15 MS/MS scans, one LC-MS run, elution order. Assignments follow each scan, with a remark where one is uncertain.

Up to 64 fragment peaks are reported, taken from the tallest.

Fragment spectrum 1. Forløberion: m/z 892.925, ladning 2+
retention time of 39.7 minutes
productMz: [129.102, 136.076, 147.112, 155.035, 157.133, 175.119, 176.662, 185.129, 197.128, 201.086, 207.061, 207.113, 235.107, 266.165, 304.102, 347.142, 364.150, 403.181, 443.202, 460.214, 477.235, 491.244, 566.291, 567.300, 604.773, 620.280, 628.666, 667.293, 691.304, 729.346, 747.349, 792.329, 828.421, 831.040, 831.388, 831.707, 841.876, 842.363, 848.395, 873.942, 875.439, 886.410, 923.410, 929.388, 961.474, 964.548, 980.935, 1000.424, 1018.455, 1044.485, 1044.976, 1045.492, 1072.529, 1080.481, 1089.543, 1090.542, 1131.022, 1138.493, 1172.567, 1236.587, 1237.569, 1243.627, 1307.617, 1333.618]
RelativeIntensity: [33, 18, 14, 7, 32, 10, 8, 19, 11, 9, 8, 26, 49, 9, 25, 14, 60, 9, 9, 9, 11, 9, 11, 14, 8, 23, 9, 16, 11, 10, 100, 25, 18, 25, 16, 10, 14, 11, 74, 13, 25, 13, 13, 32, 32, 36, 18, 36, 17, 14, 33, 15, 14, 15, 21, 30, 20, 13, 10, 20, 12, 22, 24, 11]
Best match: YAEIAM(ox)QITPSSEAEK with an M+1 precursor (0.99)
Calculated monoisotopic mass: 1782.8346 Da; Precursor neutral mass: 1783.835 Da (M+1 peak); Order taken from the database: Y1-A2, P10-E15
Fragment ions: 147.112 y1 | 747.349 y7 | 848.395 y8 | 961.474 y9 | 1089.543 y10 | 1236.587 y11 | 1307.617 y12 | 235.107 b2 | 364.150 b3 | 477.235 b4 | 129.102 y1-H2O | 729.346 y7-H2O | 1072.529 y10-NH3 | 207.113 a2 | 136.076 immonium Y | 1090.542 y10 isotope

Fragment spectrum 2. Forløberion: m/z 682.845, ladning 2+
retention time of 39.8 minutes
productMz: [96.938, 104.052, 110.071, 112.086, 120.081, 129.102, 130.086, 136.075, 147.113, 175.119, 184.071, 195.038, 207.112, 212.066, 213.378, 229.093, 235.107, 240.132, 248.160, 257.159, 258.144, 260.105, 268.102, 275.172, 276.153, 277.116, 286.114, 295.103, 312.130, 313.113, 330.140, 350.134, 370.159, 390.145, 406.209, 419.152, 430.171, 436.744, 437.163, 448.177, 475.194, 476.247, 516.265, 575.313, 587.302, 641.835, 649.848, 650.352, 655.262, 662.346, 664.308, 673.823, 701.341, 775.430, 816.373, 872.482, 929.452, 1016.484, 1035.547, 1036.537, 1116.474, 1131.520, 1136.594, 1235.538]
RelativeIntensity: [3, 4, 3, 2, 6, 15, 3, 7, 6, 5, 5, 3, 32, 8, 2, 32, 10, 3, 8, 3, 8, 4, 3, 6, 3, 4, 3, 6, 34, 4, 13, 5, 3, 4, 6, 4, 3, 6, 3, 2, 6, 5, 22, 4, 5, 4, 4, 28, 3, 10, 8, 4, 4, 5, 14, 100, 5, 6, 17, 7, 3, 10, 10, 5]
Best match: NNTYPLSVSAE(me)R (0.85)
Calculated monoisotopic mass: 1363.6732 Da; Precursor neutral mass: 1363.675 Da; Order taken from the database: S9-E11
Fragment ions: 175.119 y1 | 476.247 y4 | 575.313 y5 | 662.346 y6 | 775.430 y7 | 872.482 y8 | 436.744 y8++ | 1035.547 y9 | 1136.594 y10 | 229.093 b2 | 330.140 b3 | 212.066 b2-NH3 | 312.130 b3-H2O | 313.113 b3-NH3 | 475.194 b4-H2O | 240.132 internal VSA-H2O | 258.144 internal VSA | 112.086 immonium R-NH3 | 136.075 immonium Y

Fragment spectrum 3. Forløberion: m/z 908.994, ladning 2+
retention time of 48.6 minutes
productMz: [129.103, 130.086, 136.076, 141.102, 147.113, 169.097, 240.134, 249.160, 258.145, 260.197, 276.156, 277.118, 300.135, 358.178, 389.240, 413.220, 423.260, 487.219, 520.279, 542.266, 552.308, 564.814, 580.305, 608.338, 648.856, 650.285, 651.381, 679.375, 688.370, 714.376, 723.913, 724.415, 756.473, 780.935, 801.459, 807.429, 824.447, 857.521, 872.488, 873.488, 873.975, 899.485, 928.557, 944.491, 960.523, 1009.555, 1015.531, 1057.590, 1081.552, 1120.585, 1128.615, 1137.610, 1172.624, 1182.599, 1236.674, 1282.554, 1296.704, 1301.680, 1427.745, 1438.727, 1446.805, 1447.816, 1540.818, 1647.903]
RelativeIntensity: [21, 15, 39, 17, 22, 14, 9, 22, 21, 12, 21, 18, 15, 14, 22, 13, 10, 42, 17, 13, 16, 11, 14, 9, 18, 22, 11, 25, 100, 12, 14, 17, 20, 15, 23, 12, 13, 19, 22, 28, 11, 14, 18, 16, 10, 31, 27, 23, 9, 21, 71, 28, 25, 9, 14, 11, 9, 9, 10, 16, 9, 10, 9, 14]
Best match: APSGGPLVQHALPAMLEK with an M+1 precursor (0.99)
Calculated monoisotopic mass: 1814.9713 Da; Precursor neutral mass: 1815.973 Da (M+1 peak); Order taken from the database: A1-P2, P6-L7, P13-A14
Fragment ions: 147.113 y1 | 276.156 y2 | 389.240 y3 | 520.279 y4 | 688.370 y6 | 801.459 y7 | 872.488 y8 | 1009.555 y9 | 1137.610 y10 | 1236.674 y11 | 1446.805 y13 | 723.913 y13++ | 780.935 y15++ | 1647.903 y16 | 824.447 y16++ | 169.097 b2 | 580.305 b7 | 679.375 b8 | 807.429 b9 | 944.491 b10 | 1015.531 b11 | 1128.615 b12 | 564.814 b12++ | 1296.704 b14 | 648.856 b14++ | 1427.745 b15 | 714.376 b15++ | 1540.818 b16 | 129.103 y1-H2O | 130.086 y1-NH3 | 258.145 y2-H2O | 1120.585 y10-NH3 | 141.102 a2 | 651.381 a8 | 899.485 p-H2O++ | 300.135 internal PAM | 413.220 internal LPAM | 542.266 internal PAMLE | 724.415 y13++ isotope | 873.488 y8 isotope | 1447.816 y13 isotope

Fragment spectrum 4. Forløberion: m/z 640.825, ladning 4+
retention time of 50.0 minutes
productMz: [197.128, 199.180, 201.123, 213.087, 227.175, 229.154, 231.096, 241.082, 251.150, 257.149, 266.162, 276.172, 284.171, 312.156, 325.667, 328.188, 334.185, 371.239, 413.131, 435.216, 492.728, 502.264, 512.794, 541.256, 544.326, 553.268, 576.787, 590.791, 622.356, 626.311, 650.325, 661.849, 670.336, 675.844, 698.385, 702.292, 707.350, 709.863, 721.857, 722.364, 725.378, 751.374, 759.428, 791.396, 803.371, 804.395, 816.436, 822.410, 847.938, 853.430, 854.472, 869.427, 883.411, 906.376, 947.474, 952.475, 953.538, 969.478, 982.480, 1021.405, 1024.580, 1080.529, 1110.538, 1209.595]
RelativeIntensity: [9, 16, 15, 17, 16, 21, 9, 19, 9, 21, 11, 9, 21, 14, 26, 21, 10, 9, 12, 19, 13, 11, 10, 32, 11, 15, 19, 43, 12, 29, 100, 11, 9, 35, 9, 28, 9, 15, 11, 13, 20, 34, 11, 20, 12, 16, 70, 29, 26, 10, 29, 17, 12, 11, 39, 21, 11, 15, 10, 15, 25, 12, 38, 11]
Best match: VAPVHVSPHDPDVVYMGSQFLHK with an M+1 precursor (0.90)
Calculated monoisotopic mass: 2558.2740 Da; Precursor neutral mass: 2559.271 Da (M+1 peak); Order taken from the database: V1-D12, G17-Q19, F20-L21, H22-K23
Fragment ions: 284.171 y2 | 544.326 y4 | 816.436 y7 | 947.474 y8 | 1110.538 y9 | 1209.595 y10 | 626.311 b12++ | 675.844 b13++ | 725.378 b14++ | 266.162 y2-H2O | 312.156 internal PDV | 334.185 internal PVH

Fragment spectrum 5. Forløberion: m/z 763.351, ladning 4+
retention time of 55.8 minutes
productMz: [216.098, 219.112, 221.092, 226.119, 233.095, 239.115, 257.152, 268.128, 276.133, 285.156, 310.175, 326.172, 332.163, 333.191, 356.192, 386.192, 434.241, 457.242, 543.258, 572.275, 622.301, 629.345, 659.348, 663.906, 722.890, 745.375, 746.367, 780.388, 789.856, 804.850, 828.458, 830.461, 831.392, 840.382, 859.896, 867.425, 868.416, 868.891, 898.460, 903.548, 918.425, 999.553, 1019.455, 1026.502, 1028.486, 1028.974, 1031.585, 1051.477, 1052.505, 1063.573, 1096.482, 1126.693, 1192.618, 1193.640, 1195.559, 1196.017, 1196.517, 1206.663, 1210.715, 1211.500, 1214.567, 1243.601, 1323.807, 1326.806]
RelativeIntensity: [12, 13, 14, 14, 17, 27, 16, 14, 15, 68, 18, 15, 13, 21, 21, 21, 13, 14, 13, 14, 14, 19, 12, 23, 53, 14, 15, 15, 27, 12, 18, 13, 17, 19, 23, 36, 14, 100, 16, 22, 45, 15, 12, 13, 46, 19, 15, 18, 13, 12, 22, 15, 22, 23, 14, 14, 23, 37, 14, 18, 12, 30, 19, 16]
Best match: NAVAFGVN(deam)GYGYVGTGYDGENDKKDFYK with an M+1 precursor (0.90)
Calculated monoisotopic mass: 3048.3777 Da; Precursor neutral mass: 3049.375 Da (M+1 peak); Order taken from the database: N1-V3, F5-V7, N8-G9, G16-D18, G19-D22, Y27-K28
Fragment ions: 310.175 y2 | 457.242 y3 | 572.275 y4 | 828.458 y6 | 1243.601 y10 | 622.301 y10++ | 789.856 y13++ | 840.382 y14++ | 868.891 y15++ | 918.425 y16++ | 1028.486 y18++ | 1196.017 y21++ | 285.156 b3 | 356.192 b4 | 659.348 b7 | 831.392 b9 | 1051.477 b11 | 1214.567 b12 | 859.896 y15-H2O++ | 1019.455 y18-H2O++ | 268.128 b3-NH3 | 543.258 b6-NH3 | 1196.517 b12-H2O | 216.098 internal GTG | 219.112 internal AF | 221.092 internal GY | 276.133 internal AFG

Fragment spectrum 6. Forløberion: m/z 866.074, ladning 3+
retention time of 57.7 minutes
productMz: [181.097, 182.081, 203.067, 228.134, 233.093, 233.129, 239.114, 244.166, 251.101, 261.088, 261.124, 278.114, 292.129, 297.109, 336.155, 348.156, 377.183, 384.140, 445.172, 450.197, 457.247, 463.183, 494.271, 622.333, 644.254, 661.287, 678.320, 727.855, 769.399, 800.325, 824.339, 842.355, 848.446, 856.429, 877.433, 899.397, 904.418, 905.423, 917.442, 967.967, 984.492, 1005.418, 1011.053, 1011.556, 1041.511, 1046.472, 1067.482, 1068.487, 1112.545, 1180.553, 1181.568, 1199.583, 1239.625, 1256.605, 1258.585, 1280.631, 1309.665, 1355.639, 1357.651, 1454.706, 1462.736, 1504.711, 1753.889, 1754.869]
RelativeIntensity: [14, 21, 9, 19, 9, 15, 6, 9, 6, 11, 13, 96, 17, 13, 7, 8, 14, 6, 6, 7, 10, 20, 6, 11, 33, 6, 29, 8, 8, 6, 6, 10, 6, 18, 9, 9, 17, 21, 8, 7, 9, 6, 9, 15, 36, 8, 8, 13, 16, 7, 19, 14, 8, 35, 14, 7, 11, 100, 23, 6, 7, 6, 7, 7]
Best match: YQNNMNKLDKDLLYPTPYSDY with an M+1 precursor (0.85)
Calculated monoisotopic mass: 2594.1999 Da; Precursor neutral mass: 2595.200 Da (M+1 peak); Order taken from the database: Y1-Q2, N3-L13, P15-T16, P17-Y18
Fragment ions: 182.081 y1 | 297.109 y2 | 384.140 y3 | 644.254 y5 | 842.355 y7 | 1005.418 y8 | 292.129 b2 | 877.433 b14++ | 824.339 y7-H2O | 917.442 b15-NH3++ | 967.967 b16-NH3++

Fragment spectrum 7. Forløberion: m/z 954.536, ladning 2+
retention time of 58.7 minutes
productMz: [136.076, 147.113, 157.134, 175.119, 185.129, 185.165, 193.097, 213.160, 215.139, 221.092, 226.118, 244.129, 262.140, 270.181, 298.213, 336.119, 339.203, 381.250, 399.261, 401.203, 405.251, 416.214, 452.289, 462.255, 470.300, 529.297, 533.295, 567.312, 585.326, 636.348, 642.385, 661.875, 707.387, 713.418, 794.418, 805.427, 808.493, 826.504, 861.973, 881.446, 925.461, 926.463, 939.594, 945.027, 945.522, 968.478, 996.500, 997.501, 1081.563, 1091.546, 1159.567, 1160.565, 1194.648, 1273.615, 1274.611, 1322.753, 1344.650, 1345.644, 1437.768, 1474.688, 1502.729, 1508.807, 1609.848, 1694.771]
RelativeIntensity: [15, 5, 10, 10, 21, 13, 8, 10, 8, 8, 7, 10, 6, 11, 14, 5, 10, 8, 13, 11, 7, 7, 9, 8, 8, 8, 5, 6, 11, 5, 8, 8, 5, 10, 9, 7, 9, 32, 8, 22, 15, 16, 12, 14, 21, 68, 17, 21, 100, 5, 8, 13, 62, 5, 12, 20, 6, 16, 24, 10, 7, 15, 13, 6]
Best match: ALLTADKIISSSAYNALR with an M+1 precursor (0.99)
Calculated monoisotopic mass: 1906.0524 Da; Precursor neutral mass: 1907.057 Da (M+1 peak); Order taken from the database: A1-L2, Y14-L17
Fragment ions: 175.119 y1 | 636.348 y5 | 707.387 y6 | 794.418 y7 | 881.446 y8 | 968.478 y9 | 1081.563 y10 | 1194.648 y11 | 1322.753 y12 | 661.875 y12++ | 1437.768 y13 | 1508.807 y14 | 1609.848 y15 | 805.427 y15++ | 861.973 y16++ | 185.129 b2 | 298.213 b3 | 399.261 b4 | 470.300 b5 | 585.326 b6 | 713.418 b7 | 826.504 b8 | 939.594 b9 | 381.250 b4-H2O | 452.289 b5-H2O | 567.312 b6-H2O | 808.493 b8-H2O | 157.134 a2 | 945.027 p-H2O++ | 945.522 p-NH3++ | 215.139 internal LT | 244.129 internal DK | 401.203 internal LTAD | 416.214 internal TADK | 136.076 immonium Y

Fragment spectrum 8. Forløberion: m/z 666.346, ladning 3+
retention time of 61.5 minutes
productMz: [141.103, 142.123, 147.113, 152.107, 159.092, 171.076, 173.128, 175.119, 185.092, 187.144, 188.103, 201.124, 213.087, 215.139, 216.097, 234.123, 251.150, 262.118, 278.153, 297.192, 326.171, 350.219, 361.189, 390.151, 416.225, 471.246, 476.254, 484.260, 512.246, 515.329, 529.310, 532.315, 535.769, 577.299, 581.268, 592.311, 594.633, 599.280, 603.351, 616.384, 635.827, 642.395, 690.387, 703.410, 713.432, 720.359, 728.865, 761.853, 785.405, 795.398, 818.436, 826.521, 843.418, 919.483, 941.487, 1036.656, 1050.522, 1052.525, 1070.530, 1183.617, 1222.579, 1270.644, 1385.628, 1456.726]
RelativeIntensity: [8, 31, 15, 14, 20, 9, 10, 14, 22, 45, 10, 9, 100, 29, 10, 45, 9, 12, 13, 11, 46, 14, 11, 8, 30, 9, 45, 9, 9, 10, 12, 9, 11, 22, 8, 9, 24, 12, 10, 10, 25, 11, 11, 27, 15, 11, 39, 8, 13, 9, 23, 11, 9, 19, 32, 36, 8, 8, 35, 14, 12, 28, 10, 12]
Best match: LTPDIWSIEGGHLTPTMK with an M+1 precursor (0.99)
Calculated monoisotopic mass: 1995.0135 Da; Precursor neutral mass: 1996.016 Da (M+1 peak); Order taken from the database: L1-T2, P3-D4, G10-H12, P15-T16
Fragment ions: 147.113 y1 | 278.153 y2 | 476.254 y4 | 577.299 y5 | 690.387 y6 | 941.487 y9 | 471.246 y9++ | 1070.530 y10 | 535.769 y10++ | 1183.617 y11 | 592.311 y11++ | 1270.644 y12 | 635.827 y12++ | 1456.726 y13 | 728.865 y13++ | 785.405 y14++ | 594.633 y16+++ | 215.139 b2 | 361.189 y3-H2O | 1052.525 y10-H2O | 720.359 y13-NH3++ | 795.398 b7-H2O | 187.144 a2 | 326.171 internal PDI | 599.280 internal PDIWS | 159.092 immonium W

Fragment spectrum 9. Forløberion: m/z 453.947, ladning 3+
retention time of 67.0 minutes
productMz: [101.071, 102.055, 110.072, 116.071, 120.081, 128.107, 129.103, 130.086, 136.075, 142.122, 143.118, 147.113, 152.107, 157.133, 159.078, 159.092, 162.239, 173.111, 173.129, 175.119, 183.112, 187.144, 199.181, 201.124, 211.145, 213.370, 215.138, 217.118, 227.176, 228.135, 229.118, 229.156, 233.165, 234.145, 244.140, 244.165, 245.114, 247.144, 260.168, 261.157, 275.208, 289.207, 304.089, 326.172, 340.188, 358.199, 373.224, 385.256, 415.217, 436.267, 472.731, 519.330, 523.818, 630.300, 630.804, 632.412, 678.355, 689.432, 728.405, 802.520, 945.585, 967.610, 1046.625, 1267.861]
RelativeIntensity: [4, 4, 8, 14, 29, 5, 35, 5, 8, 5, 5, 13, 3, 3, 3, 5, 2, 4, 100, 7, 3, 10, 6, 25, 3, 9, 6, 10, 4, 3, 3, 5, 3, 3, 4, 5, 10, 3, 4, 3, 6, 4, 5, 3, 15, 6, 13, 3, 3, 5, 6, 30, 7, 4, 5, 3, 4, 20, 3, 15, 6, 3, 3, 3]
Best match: SLLTE(me)LGLPFKK (0.90)
Calculated monoisotopic mass: 1358.8173 Da; Precursor neutral mass: 1358.819 Da; Order taken from the database: S1-L2, P9-F10
Fragment ions: 147.113 y1 | 275.208 y2 | 519.330 y4 | 260.168 y4++ | 632.412 y5 | 689.432 y6 | 802.520 y7 | 945.585 y8 | 1046.625 y9 | 523.818 y9++ | 201.124 b2 | 129.103 y1-H2O | 130.086 y1-NH3 | 183.112 b2-H2O | 173.129 a2 | 187.144 internal LT-CO | 199.181 internal LL-CO | 211.145 internal LP | 215.138 internal LT | 217.118 internal TE(me)-CO | 227.176 internal LL | 245.114 internal TE(me) | 340.188 internal LTE(me)-H2O | 358.199 internal LTE(me) | 373.224 internal PFK | 415.217 internal TE(me)LG | 120.081 immonium F

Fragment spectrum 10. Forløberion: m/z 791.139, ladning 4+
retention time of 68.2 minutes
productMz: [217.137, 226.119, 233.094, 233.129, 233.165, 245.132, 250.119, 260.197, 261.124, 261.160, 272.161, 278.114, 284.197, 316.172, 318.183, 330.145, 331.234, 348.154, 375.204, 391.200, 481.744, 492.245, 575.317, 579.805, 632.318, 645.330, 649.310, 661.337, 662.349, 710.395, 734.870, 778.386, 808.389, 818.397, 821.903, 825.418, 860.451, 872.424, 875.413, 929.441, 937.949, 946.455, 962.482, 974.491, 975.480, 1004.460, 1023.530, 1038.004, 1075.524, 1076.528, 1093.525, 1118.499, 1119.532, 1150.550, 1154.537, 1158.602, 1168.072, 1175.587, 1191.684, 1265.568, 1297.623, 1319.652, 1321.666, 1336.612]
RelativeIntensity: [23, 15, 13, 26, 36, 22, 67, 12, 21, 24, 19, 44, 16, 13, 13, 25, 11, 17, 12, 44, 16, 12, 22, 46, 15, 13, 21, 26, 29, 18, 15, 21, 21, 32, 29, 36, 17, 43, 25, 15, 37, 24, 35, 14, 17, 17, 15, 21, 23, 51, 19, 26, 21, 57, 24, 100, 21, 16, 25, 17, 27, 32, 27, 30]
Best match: NYLTGIYPYSIMTSSFYPVHDNQHALK with an M+2 precursor (0.95)
Calculated monoisotopic mass: 3158.5172 Da; Precursor neutral mass: 3160.527 Da (M+2 peak); Order taken from the database: N1-Y2, G5-I6, S10-I11, P18-V19, H20-D21, N22-H24, L26-K27
Fragment ions: 260.197 y2 | 331.234 y3 | 710.395 y6 | 962.482 y8 | 481.744 y8++ | 1158.602 y10 | 579.805 y10++ | 1321.666 y11 | 661.337 y11++ | 734.870 y12++ | 778.386 y13++ | 821.903 y14++ | 872.424 y15++ | 937.949 y16++ | 1038.004 y18++ | 1119.532 y19++ | 278.114 b2 | 391.200 b3 | 492.245 b4 | 662.349 b6 | 825.418 b7 | 929.441 y16-NH3++ | 1297.623 y22-NH3++ | 645.330 b6-NH3 | 808.389 b7-NH3 | 250.119 a2 | 217.137 internal IM-CO | 233.094 internal MT | 233.129 internal YP-CO | 245.132 internal IM | 261.124 internal YP | 272.161 internal LTG | 330.145 internal PYS-H2O | 348.154 internal PYS

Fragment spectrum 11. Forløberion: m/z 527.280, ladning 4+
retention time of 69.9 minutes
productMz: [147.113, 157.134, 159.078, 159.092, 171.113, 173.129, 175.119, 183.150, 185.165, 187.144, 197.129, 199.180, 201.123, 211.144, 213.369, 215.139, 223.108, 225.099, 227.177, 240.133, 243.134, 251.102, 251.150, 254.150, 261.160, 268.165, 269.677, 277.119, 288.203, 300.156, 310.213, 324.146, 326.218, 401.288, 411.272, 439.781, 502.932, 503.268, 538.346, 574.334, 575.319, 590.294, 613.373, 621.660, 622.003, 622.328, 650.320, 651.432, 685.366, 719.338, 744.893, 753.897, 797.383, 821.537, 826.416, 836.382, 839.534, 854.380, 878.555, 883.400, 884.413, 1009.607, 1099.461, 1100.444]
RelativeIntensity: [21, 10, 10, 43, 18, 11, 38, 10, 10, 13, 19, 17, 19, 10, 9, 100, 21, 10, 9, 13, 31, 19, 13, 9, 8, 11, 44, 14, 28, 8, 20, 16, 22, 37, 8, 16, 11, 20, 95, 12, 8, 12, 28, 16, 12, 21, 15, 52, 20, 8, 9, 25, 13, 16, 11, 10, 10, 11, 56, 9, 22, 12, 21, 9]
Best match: LEGIWHSGSEMGGLIHLLR with an M+1 precursor (0.99)
Calculated monoisotopic mass: 2104.0888 Da; Precursor neutral mass: 2105.091 Da (M+1 peak); Order taken from the database: L1-E2, I4-W5, S7-E10, G13-L14
Fragment ions: 175.119 y1 | 288.203 y2 | 401.288 y3 | 538.346 y4 | 269.677 y4++ | 651.432 y5 | 326.218 y5++ | 821.537 y7 | 411.272 y7++ | 878.555 y8 | 439.781 y8++ | 1009.607 y9 | 685.366 y13++ | 753.897 y14++ | 502.932 y14+++ | 621.660 y17+++ | 243.134 b2 | 300.156 b3 | 744.893 y14-H2O++ | 215.139 a2 | 171.113 internal GI | 199.180 internal LI-CO | 225.099 internal HS | 227.177 internal LI | 251.150 internal IH | 324.146 internal WH | 159.092 immonium W | 503.268 y14+++ isotope

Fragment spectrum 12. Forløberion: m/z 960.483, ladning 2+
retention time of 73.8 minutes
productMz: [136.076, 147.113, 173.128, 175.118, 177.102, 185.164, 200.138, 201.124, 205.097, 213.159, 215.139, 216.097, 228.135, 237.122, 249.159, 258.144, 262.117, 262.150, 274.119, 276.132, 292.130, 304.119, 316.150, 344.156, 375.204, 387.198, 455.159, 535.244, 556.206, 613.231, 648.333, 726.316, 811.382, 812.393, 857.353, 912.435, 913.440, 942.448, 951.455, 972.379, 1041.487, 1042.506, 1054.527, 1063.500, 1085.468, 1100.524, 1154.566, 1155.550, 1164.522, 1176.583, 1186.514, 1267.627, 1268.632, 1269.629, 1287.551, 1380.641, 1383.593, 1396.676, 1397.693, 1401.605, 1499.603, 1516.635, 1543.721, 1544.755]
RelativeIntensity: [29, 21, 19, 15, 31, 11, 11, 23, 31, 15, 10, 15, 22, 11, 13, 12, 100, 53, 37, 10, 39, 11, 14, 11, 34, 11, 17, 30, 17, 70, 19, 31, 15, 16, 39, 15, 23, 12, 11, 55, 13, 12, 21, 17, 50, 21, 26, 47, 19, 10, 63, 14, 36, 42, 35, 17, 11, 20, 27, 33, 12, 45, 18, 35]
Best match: FNIFQLNQTYLGTDSR with an M+3 precursor (0.40) / FNIFQ(deam)LNQTYLGTDSR with an M+2 precursor (0.35) / FNIFQLNQ(deam)TYLGTDSR with an M+2 precursor (0.20)
Precursor neutral mass: 1918.951 Da (M+3 peak)
Fragment ions (first sequence): 175.118 y1 | 262.150 y2 | 535.244 y5 | 648.333 y6 | 811.382 y7 | 912.435 y8 | 1154.566 y10 | 1267.627 y11 | 262.117 b2 | 375.204 b3 | 1269.629 b10 | 344.156 internal NQT | 136.076 immonium Y | 812.393 y7 isotope | 913.440 y8 isotope | 1268.632 y11 isotope

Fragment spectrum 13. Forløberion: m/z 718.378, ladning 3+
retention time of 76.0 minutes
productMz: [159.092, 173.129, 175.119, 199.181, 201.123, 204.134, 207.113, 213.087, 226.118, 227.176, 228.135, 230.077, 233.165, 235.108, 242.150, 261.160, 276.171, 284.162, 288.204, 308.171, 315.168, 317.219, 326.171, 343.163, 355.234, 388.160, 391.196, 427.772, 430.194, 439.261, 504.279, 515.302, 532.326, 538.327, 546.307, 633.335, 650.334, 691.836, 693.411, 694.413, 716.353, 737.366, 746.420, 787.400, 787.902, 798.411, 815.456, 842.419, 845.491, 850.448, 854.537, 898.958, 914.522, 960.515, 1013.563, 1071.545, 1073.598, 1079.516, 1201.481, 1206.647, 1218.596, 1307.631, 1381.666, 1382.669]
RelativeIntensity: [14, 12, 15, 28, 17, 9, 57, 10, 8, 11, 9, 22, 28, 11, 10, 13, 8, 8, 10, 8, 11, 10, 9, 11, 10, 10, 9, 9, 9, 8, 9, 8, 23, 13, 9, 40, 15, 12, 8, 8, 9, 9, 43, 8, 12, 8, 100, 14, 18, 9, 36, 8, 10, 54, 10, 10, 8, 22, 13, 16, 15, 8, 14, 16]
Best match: MKNYLSINDIDVLSNWVK with an M+1 precursor (0.99)
Calculated monoisotopic mass: 2151.1034 Da; Precursor neutral mass: 2152.112 Da (M+1 peak); Order taken from the database: M1-L5, N8-D9, N15-K18
Fragment ions: 546.307 y4 | 633.335 y5 | 746.420 y6 | 845.491 y7 | 960.515 y8 | 1073.598 y9 | 650.334 b5 | 737.366 b6 | 850.448 b7 | 1079.516 b9 | 1307.631 b11 | 315.168 internal SIN | 343.163 internal IND | 388.160 internal SNW | 391.196 internal NYL | 430.194 internal SIND | 159.092 immonium W

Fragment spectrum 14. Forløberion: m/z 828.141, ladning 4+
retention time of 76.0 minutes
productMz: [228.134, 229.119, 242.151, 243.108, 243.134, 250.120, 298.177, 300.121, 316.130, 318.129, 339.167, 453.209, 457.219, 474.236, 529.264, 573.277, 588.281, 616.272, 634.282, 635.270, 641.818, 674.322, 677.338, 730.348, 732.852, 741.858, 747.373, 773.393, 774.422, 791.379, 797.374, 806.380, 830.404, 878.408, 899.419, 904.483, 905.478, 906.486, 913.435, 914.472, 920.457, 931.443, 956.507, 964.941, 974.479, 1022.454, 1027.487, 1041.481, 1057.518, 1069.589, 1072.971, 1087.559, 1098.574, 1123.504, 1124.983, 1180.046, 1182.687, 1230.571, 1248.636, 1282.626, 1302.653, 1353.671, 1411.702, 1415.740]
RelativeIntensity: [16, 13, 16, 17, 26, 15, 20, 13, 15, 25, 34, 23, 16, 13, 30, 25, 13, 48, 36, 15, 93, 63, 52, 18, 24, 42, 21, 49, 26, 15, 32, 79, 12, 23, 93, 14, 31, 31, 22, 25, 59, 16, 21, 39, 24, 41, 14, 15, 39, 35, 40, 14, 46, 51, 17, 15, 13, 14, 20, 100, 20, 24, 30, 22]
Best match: EVQNYLTTLTTDMWEEAPQHFVTSSSHR with an M+2 precursor (0.99)
Calculated monoisotopic mass: 3306.5252 Da; Precursor neutral mass: 3308.535 Da (M+2 peak); Order taken from the database: E1-V2, Q3-Y5, P18-Q19, S24-R28
Fragment ions: 573.277 y5 | 674.322 y6 | 773.393 y7 | 920.457 y8 | 1057.518 y9 | 529.264 y9++ | 1282.626 y11 | 641.818 y11++ | 1353.671 y12 | 677.338 y12++ | 741.858 y13++ | 806.380 y14++ | 899.419 y15++ | 964.941 y16++ | 1022.454 y17++ | 1072.971 y18++ | 1123.504 y19++ | 1180.046 y20++ | 1230.571 y21++ | 229.119 b2 | 634.282 b5 | 747.373 b6 | 732.852 y13-H2O++ | 797.374 y14-H2O++ | 339.167 b3-H2O | 453.209 b4-H2O | 616.272 b5-H2O | 730.348 b6-NH3 | 830.404 b7-H2O | 931.443 b8-H2O | 228.134 internal VQ | 243.108 internal QN | 316.130 internal WE | 318.129 internal MW

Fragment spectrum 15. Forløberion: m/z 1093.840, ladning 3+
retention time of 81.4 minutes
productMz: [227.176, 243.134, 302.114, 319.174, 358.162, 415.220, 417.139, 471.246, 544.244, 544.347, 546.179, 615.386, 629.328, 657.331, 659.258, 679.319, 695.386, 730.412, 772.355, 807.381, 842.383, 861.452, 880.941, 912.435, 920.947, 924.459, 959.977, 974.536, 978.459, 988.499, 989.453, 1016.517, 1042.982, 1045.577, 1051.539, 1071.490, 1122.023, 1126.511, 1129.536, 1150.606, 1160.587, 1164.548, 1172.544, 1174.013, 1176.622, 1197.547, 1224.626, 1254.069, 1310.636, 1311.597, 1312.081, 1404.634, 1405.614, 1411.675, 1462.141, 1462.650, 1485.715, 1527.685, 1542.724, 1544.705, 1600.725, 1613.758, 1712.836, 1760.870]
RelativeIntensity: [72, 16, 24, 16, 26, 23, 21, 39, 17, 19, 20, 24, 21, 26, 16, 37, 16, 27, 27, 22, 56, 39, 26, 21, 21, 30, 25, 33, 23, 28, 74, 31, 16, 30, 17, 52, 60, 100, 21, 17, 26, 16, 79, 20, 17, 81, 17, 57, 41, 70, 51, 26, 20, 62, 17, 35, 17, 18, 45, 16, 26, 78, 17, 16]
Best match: ILEDW(ox)DYTTGEDQVAITLAHFYGTAMGSR with an M+3 precursor (0.50)
Precursor neutral mass: 3278.498 Da (M+3 peak)
Fragment ions: 319.174 y3 | 679.319 y7 | 842.383 y8 | 989.453 y9 | 1126.511 y10 | 1197.547 y11 | 1310.636 y12 | 1411.675 y13 | 227.176 b2 | 471.246 b4 | 358.162 internal LED

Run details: organism=Maribacter sp. MAR_2009_72. Experimental condition: strain: MAR_2009_72 (DSM 29384); material: cells; medium: HaHa_100V with 0.3 g/L casamino acids; treatment: galactose; dose: 2 g/L; time: harvest at OD600 0.25. The proteins were cleaved with trypsin. Note that the data were acquired on Q Exactive HF with HCD fragmentation.